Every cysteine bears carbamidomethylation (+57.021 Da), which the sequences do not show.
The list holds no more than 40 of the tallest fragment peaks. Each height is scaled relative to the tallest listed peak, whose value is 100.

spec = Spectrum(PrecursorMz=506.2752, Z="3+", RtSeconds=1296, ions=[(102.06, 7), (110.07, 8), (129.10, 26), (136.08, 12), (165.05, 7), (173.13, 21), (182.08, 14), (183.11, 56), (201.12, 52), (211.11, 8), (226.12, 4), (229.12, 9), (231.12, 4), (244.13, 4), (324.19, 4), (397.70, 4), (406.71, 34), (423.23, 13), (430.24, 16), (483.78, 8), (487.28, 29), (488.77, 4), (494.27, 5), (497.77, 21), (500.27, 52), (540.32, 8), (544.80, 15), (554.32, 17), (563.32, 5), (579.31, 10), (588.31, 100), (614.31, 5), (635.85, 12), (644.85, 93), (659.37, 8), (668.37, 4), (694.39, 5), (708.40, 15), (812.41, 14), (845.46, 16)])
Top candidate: EVLSDKHKREIY
Reliability: secure
Elemental formula: C67H109N19O21 | Precursor mass error: -0.5 ppm | Intensity explained: 68% | Backbone bonds with an ion: 8 of 11 | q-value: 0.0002 | Species: Homo sapiens | Neutral mass: 1515.804 Da
Fragment ions: 182.08 (y1) | 708.40 (y5) | 845.46 (y6) | 423.23 (y6++) | 487.28 (y7++) | 544.80 (y8++) | 588.31 (y9++) | 644.85 (y10++) | 430.24 (y10+++) | 694.39 (y11++) | 229.12 (b2) | 668.37 (b11++) | 579.31 (y9-H2O++) | 635.85 (y10-H2O++) | 211.11 (b2-H2O) | 324.19 (b3-H2O) | 659.37 (b11-H2O++) | 102.06 (a1) | 201.12 (a2) | 500.27 (prec-H2O+++) | 244.13 (DK internal) | 110.07 (immonium H) | 136.08 (immonium Y)

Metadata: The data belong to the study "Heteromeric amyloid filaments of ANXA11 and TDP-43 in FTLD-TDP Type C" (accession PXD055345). Organism(s): Homo sapiens. Recorded for this sample: material: prefrontal cortex, sarkosyl-insoluble filament extract; clinical group: FTLD-TDP type C; extract: sarkosyl-insoluble, chymotrypsin digest; fraction: 2. Enzymatic digestion was performed using chymotrypsin. How were the spectra acquired? On Q Exactive Plus, using HCD.